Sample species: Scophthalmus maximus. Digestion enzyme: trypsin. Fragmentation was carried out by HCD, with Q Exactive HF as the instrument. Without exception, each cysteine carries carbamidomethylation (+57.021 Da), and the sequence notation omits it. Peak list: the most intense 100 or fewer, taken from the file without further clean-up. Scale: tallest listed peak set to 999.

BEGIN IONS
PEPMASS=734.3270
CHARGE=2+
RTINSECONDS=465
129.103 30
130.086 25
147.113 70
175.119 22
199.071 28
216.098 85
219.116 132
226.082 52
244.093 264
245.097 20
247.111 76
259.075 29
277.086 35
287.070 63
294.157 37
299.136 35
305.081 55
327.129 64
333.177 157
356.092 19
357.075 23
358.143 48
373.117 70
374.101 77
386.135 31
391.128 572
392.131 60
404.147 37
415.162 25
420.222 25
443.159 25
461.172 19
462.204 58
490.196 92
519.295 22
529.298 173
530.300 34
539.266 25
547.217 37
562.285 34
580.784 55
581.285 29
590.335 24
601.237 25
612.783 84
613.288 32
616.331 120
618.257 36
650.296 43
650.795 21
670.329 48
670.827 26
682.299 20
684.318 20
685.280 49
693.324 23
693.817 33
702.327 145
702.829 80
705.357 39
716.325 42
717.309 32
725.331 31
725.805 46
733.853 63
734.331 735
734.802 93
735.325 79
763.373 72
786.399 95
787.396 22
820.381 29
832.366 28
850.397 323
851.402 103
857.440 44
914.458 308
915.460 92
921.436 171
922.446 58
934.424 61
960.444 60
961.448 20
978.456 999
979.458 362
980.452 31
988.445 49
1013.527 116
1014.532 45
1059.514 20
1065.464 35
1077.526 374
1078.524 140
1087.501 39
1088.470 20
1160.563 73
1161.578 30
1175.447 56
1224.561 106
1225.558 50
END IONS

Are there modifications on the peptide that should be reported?
The answer is yes: oxidation on M3 and oxidation on M8.

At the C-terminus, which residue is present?
Residue: lysine (K).

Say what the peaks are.
978.456 → y10
734.331 → prec(2+)
391.128 → b3
1077.526 → y11
979.458 → y10+i
850.397 → y8
914.458 → y10-64
244.093 → b2
529.298 → y5
921.436 → y9
333.177 → y3
702.327 → prec-64(2+)
1078.524 → y11+i
219.116 → int M[Oxidation]V-28
616.331 → y6
1013.527 → y11-64
1224.561 → y12
851.402 → y8+i
786.399 → y8-64
490.196 → b4
915.460 → y10-64+i
216.098 → a2
612.783 → y12(2+)
702.829 → prec-64(2+)+i
374.101 → b3-17
247.111 → int M[Oxidation]V
1160.563 → y12-64
763.373 → y7
147.113 → y1
373.117 → b3-18
327.129 → b3-64
960.444 → y10-18
392.131 → b3+i
922.446 → y9+i
462.204 → a4
580.784 → y12-64(2+)
226.082 → b2-18
1225.558 → y12+i
1014.532 → y11-64+i
857.440 → y9-64
547.217 → b5
618.257 → b6
277.086 → int EM[Oxidation]
530.300 → y5+i
613.288 → y12(2+)+i
129.103 → y1-18
581.285 → y12-64(2+)+i
259.075 → int EM[Oxidation]-18
539.266 → y11(2+)
130.086 → y1-17
787.396 → y8-64+i
961.448 → y10-18+i
245.097 → b2+i
1059.514 → y11-18

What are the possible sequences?
NEM[Oxidation]VGASM[Oxidation]SPVGEK
ID confidence: 99%
Competing matches: -

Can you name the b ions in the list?
b2, b3, b4, b5 and b6.

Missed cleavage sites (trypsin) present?
No, none.

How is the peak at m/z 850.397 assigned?
The ion y8 gives the peak at m/z 850.397; it corresponds to the last 8 residues (SMSPVGEK), charge 1+.